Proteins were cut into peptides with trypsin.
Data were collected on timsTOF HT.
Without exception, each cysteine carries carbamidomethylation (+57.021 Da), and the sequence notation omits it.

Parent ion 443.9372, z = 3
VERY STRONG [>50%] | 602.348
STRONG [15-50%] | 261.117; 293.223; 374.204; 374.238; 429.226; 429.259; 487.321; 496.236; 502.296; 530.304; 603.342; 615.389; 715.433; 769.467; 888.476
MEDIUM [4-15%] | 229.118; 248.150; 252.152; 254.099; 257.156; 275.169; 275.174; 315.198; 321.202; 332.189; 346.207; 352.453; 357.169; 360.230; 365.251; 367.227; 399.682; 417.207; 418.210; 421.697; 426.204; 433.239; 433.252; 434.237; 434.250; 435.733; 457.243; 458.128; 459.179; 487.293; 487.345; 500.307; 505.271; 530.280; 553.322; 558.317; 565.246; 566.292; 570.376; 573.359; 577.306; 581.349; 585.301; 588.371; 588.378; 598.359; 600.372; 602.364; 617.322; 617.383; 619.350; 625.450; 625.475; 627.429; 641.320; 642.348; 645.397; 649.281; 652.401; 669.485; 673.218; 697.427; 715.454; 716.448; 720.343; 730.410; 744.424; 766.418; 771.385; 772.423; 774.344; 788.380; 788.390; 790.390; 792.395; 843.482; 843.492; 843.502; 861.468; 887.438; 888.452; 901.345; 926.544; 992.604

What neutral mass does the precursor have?
Computed: 1328.790 Da. Method: (m/z − 1.00728) × 3.

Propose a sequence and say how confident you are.
LKPYLIDLVQK
Reliability: 0.90

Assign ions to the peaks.
275.174 y2, 374.204 int(PYL), 374.238 y3, 487.293 y8-H2O++, 487.321 y4, 502.296 b4, 598.359 b5-NH3, 602.348 y5, 615.389 b5, 697.427 y6-H2O, 715.433 y6, 843.502 b7

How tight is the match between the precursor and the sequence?
By calculation the m/z is 443.9429, which means an error of -12.8 ppm.

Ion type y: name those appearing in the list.
y2, y3, y4, y5 and y6.

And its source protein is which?
Acetate--CoA ligase [ADP-forming] II subunit alpha (NEF87_005013, A0ABY6HYW5), residues 334 to 344.